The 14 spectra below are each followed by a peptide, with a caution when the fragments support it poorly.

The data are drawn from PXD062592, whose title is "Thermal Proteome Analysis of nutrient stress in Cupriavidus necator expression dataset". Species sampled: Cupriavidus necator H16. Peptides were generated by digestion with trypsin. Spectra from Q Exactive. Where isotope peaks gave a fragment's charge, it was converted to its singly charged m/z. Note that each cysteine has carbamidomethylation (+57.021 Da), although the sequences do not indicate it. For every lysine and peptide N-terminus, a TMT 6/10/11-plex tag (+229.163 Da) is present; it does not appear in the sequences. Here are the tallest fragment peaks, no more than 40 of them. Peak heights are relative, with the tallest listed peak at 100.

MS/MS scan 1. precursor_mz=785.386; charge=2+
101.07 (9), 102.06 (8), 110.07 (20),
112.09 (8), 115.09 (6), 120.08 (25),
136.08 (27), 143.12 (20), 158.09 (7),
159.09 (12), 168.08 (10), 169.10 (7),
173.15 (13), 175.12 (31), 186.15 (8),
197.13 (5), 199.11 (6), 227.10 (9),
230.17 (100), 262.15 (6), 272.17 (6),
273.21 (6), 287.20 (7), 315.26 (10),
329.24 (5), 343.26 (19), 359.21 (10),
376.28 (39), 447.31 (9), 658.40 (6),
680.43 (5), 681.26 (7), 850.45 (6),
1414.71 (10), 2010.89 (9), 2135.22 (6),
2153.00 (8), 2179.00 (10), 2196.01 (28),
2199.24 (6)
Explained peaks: no ion series assigned
Possible identities: unidentified

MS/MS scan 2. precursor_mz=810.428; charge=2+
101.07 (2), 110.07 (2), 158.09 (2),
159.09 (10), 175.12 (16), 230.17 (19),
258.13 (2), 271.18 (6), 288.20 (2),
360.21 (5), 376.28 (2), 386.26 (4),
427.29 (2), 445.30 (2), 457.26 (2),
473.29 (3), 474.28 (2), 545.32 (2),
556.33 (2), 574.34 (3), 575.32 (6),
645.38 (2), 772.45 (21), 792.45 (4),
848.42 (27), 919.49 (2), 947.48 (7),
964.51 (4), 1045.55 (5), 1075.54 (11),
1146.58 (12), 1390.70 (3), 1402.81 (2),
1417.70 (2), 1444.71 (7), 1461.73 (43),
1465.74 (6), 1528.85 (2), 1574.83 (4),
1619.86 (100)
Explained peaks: no ion series assigned
Possible identities: no confident match

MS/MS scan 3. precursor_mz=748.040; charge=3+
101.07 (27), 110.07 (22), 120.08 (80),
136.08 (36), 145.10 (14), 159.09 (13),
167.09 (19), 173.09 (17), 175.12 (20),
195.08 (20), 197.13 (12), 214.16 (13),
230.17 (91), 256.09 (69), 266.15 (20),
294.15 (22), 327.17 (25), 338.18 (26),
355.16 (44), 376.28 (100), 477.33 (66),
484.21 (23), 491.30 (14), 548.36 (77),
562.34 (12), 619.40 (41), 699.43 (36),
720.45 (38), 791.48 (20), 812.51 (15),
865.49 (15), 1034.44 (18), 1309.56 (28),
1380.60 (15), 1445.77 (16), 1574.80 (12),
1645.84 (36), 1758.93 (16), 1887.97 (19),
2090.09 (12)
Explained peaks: no ion series assigned
Possible identities: none found

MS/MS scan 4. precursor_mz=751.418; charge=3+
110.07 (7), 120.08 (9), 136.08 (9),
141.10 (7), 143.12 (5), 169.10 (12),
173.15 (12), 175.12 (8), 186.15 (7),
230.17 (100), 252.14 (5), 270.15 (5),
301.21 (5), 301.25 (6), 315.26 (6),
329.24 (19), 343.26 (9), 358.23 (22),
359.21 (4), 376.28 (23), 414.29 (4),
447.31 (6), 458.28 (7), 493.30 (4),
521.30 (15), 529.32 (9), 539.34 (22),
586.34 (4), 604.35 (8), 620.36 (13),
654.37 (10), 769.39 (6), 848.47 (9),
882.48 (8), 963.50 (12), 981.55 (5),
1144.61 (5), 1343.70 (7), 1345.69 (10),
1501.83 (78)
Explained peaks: no ion series assigned
Possible identities: no peptide assigned

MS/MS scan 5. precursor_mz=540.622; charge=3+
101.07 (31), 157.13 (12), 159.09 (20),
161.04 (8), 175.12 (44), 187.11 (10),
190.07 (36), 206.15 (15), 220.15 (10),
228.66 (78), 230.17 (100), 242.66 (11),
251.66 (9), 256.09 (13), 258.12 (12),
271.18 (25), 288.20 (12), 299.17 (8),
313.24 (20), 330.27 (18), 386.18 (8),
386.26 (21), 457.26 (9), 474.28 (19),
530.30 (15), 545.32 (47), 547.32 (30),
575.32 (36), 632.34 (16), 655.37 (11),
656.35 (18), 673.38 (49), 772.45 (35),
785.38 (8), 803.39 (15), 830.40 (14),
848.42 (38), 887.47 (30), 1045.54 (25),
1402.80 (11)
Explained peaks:
y1 +R	175.12
y2 +I	288.20
y8	848.42
b4	673.38
b5 +V	772.45
y2-17	271.18
y8-18	830.40
b4-18	655.37
b4-17	656.35
intact tag	230.17
Possible identities:
1. DNITVATGAMEIR 25%

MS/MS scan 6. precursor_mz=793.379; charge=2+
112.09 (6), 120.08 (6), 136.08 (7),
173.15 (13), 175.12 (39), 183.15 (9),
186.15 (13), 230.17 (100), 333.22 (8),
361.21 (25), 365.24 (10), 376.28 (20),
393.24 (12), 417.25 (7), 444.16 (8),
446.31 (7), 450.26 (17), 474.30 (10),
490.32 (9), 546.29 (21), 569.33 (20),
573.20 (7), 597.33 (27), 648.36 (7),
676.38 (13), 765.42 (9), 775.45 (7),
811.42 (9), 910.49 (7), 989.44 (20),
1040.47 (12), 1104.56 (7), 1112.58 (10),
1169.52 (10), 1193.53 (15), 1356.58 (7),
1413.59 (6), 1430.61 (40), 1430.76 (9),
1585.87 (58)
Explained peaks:
y1 +R	175.12
y3 +IE	417.25
y4 +E	546.29
y8	989.44
y10 +GF	1193.53
b1 +Y	393.24
b2 +G	450.26
b3 +F	597.33
b5 +PA	765.42
b7 +CD	1040.47
b8 +E	1169.52
a1	365.24
a3	569.33
int(PACD)	444.16
int(PACDE)	573.20
Imm-R-17	112.09
Imm-F	120.08
Imm-Y	136.08
intact tag	230.17
Possible identities:
1. YGFPACDEIER 95%

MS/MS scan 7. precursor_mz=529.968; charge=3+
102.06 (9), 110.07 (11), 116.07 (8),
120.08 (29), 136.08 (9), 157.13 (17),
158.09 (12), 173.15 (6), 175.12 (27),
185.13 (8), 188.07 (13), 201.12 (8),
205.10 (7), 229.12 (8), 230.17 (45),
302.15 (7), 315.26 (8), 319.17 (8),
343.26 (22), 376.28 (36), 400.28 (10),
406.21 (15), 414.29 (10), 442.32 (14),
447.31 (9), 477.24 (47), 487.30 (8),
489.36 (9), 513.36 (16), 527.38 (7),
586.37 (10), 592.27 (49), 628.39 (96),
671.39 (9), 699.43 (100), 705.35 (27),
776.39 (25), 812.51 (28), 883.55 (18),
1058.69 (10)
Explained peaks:
y1 +R	175.12
y3 +GS	319.17
y4 +S	406.21
y5 +A	477.24
y6 +D	592.27
y7 +L	705.35
y8 +A	776.39
b1 +L	343.26
b2 +V	442.32
b3 +A	513.36
b4 +D	628.39
b5 +A	699.43
b6 +L	812.51
b7 +A	883.55
y1-17	158.09
y3-17	302.15
a1	315.26
int(AL-28)	157.13
int(AL)	185.13
int(LD-28)	201.12
int(LD)	229.12
intact tag	230.17
Possible identities:
1. LVADALALDASGSR 99%

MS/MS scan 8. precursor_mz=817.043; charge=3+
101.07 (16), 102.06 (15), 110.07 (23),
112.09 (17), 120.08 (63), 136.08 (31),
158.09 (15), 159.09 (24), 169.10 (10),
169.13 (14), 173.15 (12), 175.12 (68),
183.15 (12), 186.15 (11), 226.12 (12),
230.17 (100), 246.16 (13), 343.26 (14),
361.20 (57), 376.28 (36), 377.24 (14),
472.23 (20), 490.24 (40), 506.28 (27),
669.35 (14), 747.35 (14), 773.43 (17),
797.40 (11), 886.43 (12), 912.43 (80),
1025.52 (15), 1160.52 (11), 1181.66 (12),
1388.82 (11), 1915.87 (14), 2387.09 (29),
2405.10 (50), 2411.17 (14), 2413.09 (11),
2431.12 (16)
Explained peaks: no ion series assigned
Possible identities: no peptide assigned

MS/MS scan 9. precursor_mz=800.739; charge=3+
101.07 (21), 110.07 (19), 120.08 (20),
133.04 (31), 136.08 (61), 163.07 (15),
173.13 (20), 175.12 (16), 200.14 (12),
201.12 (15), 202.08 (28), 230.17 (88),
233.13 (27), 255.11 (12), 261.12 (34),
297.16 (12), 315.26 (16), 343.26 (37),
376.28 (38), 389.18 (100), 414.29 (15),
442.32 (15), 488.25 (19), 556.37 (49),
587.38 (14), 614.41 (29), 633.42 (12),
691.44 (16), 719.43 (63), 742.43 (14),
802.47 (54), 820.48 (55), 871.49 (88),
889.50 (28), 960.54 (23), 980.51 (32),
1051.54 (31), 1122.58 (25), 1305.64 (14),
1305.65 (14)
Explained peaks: no ion series assigned
Possible identities: unknown

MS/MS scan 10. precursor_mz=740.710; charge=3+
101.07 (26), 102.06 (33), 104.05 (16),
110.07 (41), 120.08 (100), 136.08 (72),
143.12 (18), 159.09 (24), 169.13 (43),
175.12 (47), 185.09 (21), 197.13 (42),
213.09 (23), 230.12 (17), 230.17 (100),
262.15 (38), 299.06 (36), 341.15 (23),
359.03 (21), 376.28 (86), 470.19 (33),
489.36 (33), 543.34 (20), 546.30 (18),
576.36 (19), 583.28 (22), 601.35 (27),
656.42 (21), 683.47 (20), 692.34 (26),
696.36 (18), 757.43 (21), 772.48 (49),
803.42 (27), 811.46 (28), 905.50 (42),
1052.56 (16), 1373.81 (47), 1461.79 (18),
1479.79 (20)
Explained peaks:
y1 +R	175.12
y5	546.30
y7 +WA	803.42
Imm-Q	101.07
Imm-E	102.06
Imm-M	104.05
Imm-W	159.09
intact tag	230.17
Possible identities:
1. MELQADCLAGVWAATAQR 45%

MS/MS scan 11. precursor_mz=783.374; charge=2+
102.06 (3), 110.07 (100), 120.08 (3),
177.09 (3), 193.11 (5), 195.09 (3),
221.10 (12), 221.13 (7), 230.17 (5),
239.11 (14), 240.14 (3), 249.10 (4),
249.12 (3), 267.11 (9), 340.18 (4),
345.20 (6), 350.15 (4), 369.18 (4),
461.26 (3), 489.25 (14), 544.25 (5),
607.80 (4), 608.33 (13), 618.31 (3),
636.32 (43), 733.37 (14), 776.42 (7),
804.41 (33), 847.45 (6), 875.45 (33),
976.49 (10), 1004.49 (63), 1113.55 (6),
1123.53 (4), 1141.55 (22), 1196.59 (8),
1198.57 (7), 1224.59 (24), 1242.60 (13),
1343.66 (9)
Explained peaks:
y2 +SA	177.09
b1 +D	345.20
b3 +GS	489.25
b4 +F	636.32
b5 +P	733.37
b6 +A	804.41
b7 +A	875.45
b8 +E	1004.49
b9 +H	1141.55
b10 +T	1242.60
y5-18	544.25
b4-18	618.31
b10-18	1224.59
a3	461.26
a4	608.33
a6	776.42
a7	847.45
a8	976.49
a9	1113.55
int(HT-18)	221.10
int(TF-28)	221.13
int(HT)	239.11
int(PAA)	240.14
int(EH-18)	249.10
int(TF)	249.12
int(EH)	267.11
int(PAAE)	369.18
Imm-E	102.06
Imm-H	110.07
Imm-F	120.08
intact tag	230.17
Possible identities:
1. DGSFPAAEHTFSA 98%

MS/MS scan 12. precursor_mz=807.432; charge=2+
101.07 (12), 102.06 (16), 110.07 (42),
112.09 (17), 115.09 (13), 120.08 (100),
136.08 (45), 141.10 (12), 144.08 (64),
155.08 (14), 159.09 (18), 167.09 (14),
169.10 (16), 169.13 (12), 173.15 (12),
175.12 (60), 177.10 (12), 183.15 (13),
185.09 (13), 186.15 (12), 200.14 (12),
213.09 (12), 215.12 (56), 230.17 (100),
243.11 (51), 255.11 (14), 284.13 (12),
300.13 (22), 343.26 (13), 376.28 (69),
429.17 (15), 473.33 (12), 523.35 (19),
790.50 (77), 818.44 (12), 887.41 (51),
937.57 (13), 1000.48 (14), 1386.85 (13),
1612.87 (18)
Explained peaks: no ion series assigned
Possible identities: no reliable match

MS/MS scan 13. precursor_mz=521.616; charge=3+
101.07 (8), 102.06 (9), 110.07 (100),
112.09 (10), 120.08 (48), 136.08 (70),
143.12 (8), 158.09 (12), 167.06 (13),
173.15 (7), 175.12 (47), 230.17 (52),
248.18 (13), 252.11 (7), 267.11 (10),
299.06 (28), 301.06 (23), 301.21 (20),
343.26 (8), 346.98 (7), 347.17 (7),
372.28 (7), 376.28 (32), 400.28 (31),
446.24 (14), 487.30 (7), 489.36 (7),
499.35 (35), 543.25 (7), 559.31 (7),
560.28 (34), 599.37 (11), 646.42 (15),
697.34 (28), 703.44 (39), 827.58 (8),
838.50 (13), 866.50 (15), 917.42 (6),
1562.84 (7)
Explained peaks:
y1 +R	175.12
y3 +GD	347.17
y4 +V	446.24
y5 +N	560.28
y6 +H	697.34
y8 +GY	917.42
b1 +A	301.21
b2 +V	400.28
b3 +V	499.35
b4 +F	646.42
b5 +G	703.44
b6 +Y	866.50
b8(2+) +HN	559.31
y1-17	158.09
y5-17	543.25
a2	372.28
a6	838.50
precursor	1562.84
int(HN)	252.11
Imm-H	110.07
Imm-R-17	112.09
Imm-F	120.08
Imm-Y	136.08
intact tag	230.17
Possible identities:
1. AVVFGYHNVGDR 99%

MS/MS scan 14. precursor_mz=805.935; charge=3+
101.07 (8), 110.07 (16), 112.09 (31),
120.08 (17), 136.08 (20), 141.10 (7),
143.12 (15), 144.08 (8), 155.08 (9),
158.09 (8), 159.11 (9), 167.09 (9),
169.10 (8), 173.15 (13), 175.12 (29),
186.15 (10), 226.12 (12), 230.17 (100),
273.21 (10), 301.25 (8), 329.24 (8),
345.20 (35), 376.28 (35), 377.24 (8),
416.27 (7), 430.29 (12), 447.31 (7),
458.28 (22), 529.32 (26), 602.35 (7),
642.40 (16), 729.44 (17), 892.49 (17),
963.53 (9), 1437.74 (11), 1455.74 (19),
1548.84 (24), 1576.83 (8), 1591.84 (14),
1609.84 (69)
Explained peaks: no ion series assigned
Possible identities: not identified